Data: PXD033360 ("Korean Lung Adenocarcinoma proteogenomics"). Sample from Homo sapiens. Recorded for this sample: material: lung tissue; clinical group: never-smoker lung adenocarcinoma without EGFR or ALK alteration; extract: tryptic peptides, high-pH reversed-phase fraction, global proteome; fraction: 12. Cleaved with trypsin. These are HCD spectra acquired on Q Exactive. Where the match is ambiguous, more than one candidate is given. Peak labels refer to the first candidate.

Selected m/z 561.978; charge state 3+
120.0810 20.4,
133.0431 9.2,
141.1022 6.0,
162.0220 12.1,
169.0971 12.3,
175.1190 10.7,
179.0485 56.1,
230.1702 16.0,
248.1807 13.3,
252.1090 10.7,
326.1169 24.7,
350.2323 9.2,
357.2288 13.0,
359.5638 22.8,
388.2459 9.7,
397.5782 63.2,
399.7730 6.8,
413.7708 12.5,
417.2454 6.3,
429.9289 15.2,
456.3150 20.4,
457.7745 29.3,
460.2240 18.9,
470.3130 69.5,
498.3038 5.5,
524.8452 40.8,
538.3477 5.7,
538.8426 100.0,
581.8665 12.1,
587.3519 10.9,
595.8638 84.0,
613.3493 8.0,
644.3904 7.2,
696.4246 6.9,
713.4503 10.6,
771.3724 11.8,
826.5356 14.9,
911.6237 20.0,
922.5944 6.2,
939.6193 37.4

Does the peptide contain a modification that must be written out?
Yes, report a TMT 6/10/11-plex tag on the N-terminus and carbamidomethylation on C12.

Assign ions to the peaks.
179.0485 (y1 +C(cam)) | 326.1169 (y2 +F) | 713.4503 (b4) | 357.2288 (b4^2) | 826.5356 (b5 +L) | 413.7708 (b5^2) | 939.6193 (b6 +L) | 470.3130 (b6^2) | 538.8426 (b7^2 +H) | 595.8638 (b8^2 +N) | 644.3904 (b9^2 +P) | 696.4246 (b4-NH3) | 922.5944 (b6-NH3) | 587.3519 (b8-NH3^2) | 911.6237 (a6) | 141.1022 (PA-CO internal) | 169.0971 (PA internal) | 252.1090 (HN internal) | 498.3038 (RVEL internal) | 120.0810 (Imm-F) | 133.0431 (Imm-C(cam)) | 230.1702 (cleaved tag)

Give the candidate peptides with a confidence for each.
(tmt)-VRVELLHNPAFC(cam)
ID confidence: firm, 99%

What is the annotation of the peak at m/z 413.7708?
The annotation at m/z 413.7708 is b5^2, which stands for the first 5 residues (VRVEL), charge 2+.

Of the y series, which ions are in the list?
y1 and y2.

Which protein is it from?
Complement C3 (C3, P01024), residues 862 to 873.

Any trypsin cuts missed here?
Cleavage did not occur after R2; the total is 1.